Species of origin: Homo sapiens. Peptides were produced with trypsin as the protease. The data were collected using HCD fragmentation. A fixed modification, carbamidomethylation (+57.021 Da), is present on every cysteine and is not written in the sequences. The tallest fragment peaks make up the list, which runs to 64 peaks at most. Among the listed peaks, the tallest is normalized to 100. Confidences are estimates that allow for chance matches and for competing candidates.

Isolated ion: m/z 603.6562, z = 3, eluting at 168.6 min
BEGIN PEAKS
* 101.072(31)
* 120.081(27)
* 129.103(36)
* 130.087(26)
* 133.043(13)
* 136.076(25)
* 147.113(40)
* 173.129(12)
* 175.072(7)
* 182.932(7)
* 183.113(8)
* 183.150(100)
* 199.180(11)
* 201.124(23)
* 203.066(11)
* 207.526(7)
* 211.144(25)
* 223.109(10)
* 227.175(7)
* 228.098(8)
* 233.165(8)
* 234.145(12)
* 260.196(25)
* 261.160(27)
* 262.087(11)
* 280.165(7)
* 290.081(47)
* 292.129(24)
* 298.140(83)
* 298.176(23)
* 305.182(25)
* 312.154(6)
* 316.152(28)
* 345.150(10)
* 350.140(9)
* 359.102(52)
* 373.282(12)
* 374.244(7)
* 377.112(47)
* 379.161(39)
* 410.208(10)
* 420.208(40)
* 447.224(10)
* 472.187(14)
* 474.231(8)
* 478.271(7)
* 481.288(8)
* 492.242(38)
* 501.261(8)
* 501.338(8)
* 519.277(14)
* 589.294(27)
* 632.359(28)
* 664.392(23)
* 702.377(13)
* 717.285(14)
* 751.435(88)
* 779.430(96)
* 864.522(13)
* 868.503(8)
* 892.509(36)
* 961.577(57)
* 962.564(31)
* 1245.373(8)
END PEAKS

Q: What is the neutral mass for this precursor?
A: Mass (neutral) 1807.947 Da, computed as (m/z − 1.00728) × 3.

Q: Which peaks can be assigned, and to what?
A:
- 147.113: y1 +K
- 260.196: y2 +L
- 373.282: y3 +L
- 501.338: y4 +Q
- 664.392: y5 +Y
- 751.435: y6 +S
- 864.522: y7 +I
- 961.577: y8 +P
- 481.288: y8 2+
- 290.081: b2 +CE
- 377.112: b3 +S
- 129.103: y1-H2O
- 130.087: y1-NH3
- 359.102: b3-H2O
- 472.187: b4-H2O
- 717.285: b7-H2O
- 133.043: a1
- 262.087: a2
- 280.165: int PIS-H2O
- 298.176: int PIS
- 379.161: int SYQ
- 492.242: int ISYQ
- 101.072: imm(Q)
- 136.076: imm(Y)

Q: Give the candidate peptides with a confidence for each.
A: CESISGTLPISYQLLK
ID confidence: secure